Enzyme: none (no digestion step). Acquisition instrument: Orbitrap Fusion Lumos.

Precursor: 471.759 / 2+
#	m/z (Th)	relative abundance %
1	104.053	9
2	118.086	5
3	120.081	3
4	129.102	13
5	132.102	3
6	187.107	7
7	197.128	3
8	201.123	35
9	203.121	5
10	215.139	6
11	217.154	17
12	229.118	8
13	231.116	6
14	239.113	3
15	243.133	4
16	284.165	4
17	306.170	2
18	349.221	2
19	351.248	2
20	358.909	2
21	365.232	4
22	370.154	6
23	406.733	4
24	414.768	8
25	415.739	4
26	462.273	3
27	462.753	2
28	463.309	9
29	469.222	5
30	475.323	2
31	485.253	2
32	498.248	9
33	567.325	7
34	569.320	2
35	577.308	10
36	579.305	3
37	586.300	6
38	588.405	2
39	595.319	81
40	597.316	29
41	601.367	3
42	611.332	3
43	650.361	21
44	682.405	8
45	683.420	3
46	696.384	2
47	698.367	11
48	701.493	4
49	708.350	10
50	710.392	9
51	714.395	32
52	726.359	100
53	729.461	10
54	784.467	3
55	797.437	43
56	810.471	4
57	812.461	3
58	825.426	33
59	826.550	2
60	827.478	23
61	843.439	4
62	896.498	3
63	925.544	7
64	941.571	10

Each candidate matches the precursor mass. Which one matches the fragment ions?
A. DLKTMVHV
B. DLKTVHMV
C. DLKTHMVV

The peptide is DLKTHMVV (C).

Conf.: high, 99%
Interpreted peaks:
* 104.053 = imm. M
* 118.086 = y1
* 201.123 = a2
* 203.121 = internal-MV-CO
* 217.154 = y2
* 229.118 = b2
* 231.116 = internal-MV
* 239.113 = internal-TH
* 243.133 = y4++
* 370.154 = internal-THM
* 462.753 = precursor-H2O++
* 469.222 = internal-THMV
* 485.253 = y4
* 498.248 = internal-KTHM
* 567.325 = a5
* 577.308 = b5-H2O
* 586.300 = y5
* 595.319 = b5
* 696.384 = y6-H2O
* 698.367 = a6
* 708.350 = b6-H2O
* 714.395 = y6
* 726.359 = b6
* 797.437 = a7
* 825.426 = b7
* 827.478 = y7